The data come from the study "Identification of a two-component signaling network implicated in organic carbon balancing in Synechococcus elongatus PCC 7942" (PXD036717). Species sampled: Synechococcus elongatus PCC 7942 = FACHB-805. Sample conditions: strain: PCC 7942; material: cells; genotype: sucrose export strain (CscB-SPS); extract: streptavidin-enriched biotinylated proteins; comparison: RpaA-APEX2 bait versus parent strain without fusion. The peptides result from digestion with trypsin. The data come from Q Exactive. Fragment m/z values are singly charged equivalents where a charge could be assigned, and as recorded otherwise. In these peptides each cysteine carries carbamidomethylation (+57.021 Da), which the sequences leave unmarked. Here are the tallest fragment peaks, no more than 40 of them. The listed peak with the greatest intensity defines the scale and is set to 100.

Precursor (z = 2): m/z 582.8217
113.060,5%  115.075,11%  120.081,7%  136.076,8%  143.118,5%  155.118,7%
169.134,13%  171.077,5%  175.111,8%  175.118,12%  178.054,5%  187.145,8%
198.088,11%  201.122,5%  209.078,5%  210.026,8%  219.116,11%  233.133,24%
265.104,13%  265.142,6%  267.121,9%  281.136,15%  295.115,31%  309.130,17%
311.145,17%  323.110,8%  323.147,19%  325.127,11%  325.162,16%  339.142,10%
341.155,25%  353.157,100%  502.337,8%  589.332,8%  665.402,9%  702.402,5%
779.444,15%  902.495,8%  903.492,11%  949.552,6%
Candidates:
* QSGLNYTILR	0.90
Elemental formula: C51H85N15O16 | Calculated mass: 1163.6299 Da | Precursor error: -0.9 ppm | Intensity explained: 13% | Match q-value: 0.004
Peak assignments:
- 175.118: y1
- 502.337: y4
- 665.402: y5
- 779.444: y6
- 949.552: y8
- 198.088: b2-18
- 136.076: Y immonium